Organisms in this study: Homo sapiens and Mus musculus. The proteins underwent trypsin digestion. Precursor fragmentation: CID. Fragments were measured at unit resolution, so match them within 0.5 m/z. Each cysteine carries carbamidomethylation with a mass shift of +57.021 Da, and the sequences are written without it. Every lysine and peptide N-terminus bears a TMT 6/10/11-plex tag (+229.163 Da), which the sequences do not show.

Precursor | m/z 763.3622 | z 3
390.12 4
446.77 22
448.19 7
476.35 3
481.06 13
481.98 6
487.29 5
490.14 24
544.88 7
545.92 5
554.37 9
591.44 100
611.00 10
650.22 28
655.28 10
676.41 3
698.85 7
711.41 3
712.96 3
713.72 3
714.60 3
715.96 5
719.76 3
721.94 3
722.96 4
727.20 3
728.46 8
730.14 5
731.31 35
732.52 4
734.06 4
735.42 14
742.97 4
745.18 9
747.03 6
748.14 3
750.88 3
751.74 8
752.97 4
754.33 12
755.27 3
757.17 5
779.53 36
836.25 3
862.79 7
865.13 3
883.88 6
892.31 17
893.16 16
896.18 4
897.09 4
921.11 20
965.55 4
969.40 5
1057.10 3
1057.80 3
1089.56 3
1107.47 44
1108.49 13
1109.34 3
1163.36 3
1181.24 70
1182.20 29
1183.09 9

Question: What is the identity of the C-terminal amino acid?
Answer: Arginine, written R.

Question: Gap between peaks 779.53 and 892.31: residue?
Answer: Subtraction gives 112.78, which matches the residue mass of leucine or isoleucine (L/I) (113.08).

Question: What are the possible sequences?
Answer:
- TGVYELSQPDDDQYCLR (prob. 99%)

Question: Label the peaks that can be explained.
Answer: 448.19 y3, 611.00 y4, 969.40 y7, 1181.24 y9, 591.44 y9^2, 655.28 y10^2, 698.85 y11^2, 487.29 b3, 650.22 b4, 779.53 b5, 892.31 b6, 446.77 b6^2, 490.14 b7^2, 1107.47 b8, 554.37 b8^2, 921.11 b14^2, 836.25 y6-H2O, 1108.49 b8 iso1, 1182.20 y9 iso1

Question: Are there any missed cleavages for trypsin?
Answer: There are none.

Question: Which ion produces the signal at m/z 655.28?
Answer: m/z 655.28: y10^2, the last 10 residues (QPDDDQYCLR), charge 2+.